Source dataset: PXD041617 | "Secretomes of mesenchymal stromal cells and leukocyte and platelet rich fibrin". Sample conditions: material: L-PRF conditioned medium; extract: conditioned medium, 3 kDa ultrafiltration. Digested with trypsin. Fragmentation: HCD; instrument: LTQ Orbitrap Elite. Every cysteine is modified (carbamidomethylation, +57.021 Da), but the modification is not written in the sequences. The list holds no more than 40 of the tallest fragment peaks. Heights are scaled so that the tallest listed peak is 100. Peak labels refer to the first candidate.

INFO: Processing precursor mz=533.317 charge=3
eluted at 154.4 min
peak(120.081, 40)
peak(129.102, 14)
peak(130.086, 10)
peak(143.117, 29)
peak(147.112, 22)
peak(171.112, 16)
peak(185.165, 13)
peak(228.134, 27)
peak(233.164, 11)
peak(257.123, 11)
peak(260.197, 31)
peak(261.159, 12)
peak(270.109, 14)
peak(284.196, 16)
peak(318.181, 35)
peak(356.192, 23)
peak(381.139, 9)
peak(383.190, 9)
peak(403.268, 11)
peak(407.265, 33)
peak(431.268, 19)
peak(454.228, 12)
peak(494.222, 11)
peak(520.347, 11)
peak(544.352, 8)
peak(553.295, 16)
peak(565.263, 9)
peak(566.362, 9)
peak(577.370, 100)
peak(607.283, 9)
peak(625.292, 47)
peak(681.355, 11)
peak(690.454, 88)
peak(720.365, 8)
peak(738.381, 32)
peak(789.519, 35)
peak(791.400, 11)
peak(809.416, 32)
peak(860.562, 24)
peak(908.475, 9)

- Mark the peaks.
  {"y1": 147.112, "y2": 260.197, "y3": 407.265, "y4": 520.347, "y5": 577.370, "y6": 690.454, "y7": 789.519, "y8": 860.562, "b2": 228.134, "b3": 356.192, "b6": 625.292, "b7": 738.381, "b8": 809.416, "b9": 908.475, "y1-H2O": 129.102, "y1-NH3": 130.086, "b6-H2O": 607.283, "b7-H2O": 720.365, "b8-H2O": 791.400, "GL-CO internal": 143.117, "GL internal": 171.112, "IF-CO internal": 233.164, "QQ internal": 257.123, "IF internal": 261.159, "PDG internal": 270.109, "LAV internal": 284.196, "GIF internal": 318.181, "PDGL internal": 383.190, "LGIF internal": 431.268, "PDGLA internal": 454.228, "PDGLAV internal": 553.295, "imm F": 120.081}

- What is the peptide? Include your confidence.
  * VQQPDGLAVLGIFLK	confident

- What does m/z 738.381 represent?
  m/z 738.381 is due to b7, that is, the first 7 residues (VQQPDGL), charge 1+.